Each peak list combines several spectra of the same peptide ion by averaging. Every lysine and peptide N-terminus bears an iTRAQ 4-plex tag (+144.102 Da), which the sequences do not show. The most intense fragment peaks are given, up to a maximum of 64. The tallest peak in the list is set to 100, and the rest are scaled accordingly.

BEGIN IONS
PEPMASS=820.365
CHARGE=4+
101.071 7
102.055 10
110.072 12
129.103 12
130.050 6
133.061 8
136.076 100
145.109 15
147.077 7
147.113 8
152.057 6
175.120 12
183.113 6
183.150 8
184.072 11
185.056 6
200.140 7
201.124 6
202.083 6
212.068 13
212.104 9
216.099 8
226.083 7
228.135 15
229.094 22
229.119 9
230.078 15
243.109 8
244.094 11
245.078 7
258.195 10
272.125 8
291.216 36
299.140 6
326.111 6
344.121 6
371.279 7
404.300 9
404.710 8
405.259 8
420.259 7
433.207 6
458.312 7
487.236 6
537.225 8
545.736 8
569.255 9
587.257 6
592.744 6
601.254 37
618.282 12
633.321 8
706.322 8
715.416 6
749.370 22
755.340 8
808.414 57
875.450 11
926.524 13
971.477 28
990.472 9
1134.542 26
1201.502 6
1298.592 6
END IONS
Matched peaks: 175.12 [y1 +R] | 808.41 [y6] | 404.71 [y6^2] | 971.48 [y7 +Y] | 1134.54 [y8 +Y] | 487.24 [b3 +NNN] | 618.28 [b4 +M] | 755.34 [b5 +H] | 537.23 [b8^2 +GM(+15.99)N] | 1201.50 [b9 +Q] | 601.25 [b9^2] | 706.32 [b11^2 +PI] | 592.74 [b9-17^2] | 200.14 [internal IN-28] | 212.10 [internal PN] | 228.14 [internal IN] | 229.09 [internal NN] | 243.11 [internal NQ] | 587.26 [internal YYYP] | 101.07 [immonium Q] | 110.07 [immonium H] | 136.08 [immonium Y] | 145.11 [tag ion]
Top candidate: NNNMHGM(+15.99)NQPINNNNNYYYPNQFFR
Posterior probability: 85%
Runners-up: none of these (15%)
Modified residues: oxidation on M7
Elemental formula: C139[13C]3H200N43[15N]O43S2
Calculated mass: 3277.4328 Da
Intensity explained: 53%

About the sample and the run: The sample under study is from Plasmodium falciparum. For these spectra the fragmentation method was HCD.